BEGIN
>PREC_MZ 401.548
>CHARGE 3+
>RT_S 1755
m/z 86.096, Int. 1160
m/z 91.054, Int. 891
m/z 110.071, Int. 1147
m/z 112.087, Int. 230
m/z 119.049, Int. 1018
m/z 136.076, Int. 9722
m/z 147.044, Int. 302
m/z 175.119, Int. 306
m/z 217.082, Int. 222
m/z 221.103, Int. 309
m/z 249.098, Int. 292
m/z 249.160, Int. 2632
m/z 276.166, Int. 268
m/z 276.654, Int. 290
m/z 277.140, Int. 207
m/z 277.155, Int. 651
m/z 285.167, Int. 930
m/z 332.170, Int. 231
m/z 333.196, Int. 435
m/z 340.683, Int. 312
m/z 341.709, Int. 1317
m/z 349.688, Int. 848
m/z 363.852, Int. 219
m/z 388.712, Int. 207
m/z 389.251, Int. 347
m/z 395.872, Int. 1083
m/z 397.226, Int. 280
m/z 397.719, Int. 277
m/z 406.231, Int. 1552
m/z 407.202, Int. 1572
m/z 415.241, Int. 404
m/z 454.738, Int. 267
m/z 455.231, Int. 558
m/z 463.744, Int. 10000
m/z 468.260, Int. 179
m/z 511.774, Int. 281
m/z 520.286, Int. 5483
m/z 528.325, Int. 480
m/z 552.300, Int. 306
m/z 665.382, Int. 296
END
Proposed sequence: YLDEHRTRL - confident
PTMs: none; Monoisotopic mass: 1201.6204 Da; Intensity explained: 80%; Bonds covered: 5 of 8; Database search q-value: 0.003; Source protein: 1-phosphatidylinositol 4,5-bisphosphate phosphodiesterase eta-1 (PLCH1, Q4KWH8); Location: 43-51; Organism: Homo sapiens; Neutral mass: 1201.622 Da; Order not shown by the fragments: H5-R6, T7-L9
Peak identities: y3 (389.251), y5 2+ (341.709), y6 2+ (406.231), y7 2+ (463.744), y8 2+ (520.286), b2 (277.155), y4-NH3 (528.325), y5-NH3 (665.382), y5-NH3 2+ (333.196), y6-H2O 2+ (397.226), y6-NH3 2+ (397.719), y7-H2O 2+ (454.738), y7-NH3 2+ (455.231), y8-NH3 2+ (511.774), a2 (249.160), prec-NH3 3+ (395.872), imm L/I (86.096), imm H (110.071), imm R-NH3 (112.087), imm Y (136.076)

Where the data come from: In terms of species, the sample is from Homo sapiens. Protease digestion: not performed. Instrument: Orbitrap Fusion (fragmentation by HCD).